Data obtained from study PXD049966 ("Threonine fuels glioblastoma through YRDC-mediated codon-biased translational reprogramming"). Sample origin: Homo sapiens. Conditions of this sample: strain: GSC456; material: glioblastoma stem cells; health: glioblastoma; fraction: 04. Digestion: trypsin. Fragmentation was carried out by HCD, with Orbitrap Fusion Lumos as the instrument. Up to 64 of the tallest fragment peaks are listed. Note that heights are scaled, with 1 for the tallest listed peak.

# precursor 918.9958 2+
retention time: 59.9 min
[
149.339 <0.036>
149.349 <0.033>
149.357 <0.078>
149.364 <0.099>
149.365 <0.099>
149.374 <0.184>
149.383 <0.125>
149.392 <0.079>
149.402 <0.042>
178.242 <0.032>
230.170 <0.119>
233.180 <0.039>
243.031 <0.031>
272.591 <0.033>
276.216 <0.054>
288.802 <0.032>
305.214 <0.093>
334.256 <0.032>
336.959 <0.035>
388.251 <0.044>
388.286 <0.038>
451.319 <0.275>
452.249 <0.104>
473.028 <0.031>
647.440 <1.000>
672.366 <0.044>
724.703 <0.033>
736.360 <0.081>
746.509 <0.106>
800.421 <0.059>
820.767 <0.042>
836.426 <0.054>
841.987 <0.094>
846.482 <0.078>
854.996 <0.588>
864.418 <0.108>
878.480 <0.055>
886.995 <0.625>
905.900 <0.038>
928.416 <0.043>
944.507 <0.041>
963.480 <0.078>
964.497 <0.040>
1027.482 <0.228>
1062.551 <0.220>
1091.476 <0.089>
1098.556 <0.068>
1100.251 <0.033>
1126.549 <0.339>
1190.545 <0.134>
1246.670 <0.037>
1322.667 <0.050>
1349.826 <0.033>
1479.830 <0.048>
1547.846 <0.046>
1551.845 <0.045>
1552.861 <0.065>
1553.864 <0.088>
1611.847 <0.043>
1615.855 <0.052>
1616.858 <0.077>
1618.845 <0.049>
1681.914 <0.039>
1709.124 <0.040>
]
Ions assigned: 451.319 y1 | 647.440 y3 | 746.509 y4 | 452.249 b1 | 928.416 b5 | 1091.476 b6 | 1190.545 b7 | 736.360 b4-CH4SO | 864.418 b5-CH4SO | 1027.482 b6-CH4SO | 1126.549 b7-CH4SO | 1322.667 b9-CH4SO | 886.995 p-CH4SO++ | 305.214 cleaved tag
Peptide candidates: {"(tmtpro)-M(ox)M(ox)SNQYVPVK(tmtpro)": "very high"}
Calculated mass: 1835.9771 Da
Species: Homo sapiens
Stretches of unproven order: M2-Q5, P8-V9